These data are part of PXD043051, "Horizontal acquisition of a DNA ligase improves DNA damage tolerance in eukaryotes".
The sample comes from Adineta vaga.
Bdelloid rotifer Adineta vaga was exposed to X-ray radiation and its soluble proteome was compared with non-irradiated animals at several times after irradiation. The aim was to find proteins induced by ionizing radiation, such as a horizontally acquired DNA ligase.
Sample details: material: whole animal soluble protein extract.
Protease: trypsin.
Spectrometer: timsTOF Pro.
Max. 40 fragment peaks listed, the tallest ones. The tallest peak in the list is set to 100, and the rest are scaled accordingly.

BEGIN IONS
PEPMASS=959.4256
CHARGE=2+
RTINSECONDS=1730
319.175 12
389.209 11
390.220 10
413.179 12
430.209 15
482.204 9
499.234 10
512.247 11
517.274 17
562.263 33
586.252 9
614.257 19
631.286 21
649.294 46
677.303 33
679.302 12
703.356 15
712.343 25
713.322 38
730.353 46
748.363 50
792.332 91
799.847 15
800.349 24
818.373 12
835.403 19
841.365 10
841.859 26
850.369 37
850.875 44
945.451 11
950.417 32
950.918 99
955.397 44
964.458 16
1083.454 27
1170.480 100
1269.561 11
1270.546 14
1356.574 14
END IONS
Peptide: AFTQNSVSQYDC(cam)QQGGK
Assignment confidence: firm, 99%
Modified residues: carbamidomethylation on C12 | Formula: C79H120N24O30S | Theoretical neutral mass: 1916.8323 Da | Precursor mass error: +2.3 ppm | Explained intensity: 78% | From protein: Activator of Hsp90 ATPase AHSA1-like N-terminal domain-containing protein (XAT740_LOCUS32800, A0A815J8A6) | Protein positions: 242-258
Labelled peaks: 430.209 is b4-H2O+ | 517.274 is y5+ | 562.263 is b5+ | 631.286 is b6-H2O+ | 649.294 is b6+ | 677.303 is y6+ | 730.353 is b7-H2O+ | 748.363 is b7+ | 792.332 is y7+ | 799.847 is y14++ | 800.349 is y14++ 13C | 818.373 is b8-NH3+ | 835.403 is b8+ | 841.365 is y15-H2O++ | 841.859 is y15-NH3++ | 850.369 is y15++ | 850.875 is y15++ 13C | 945.451 is b9-H2O+ | 950.417 is parent-H2O++ | 950.918 is parent-NH3++ | 955.397 is y8+ | 1083.454 is y9+ | 1170.480 is y10+ | 1269.561 is y11+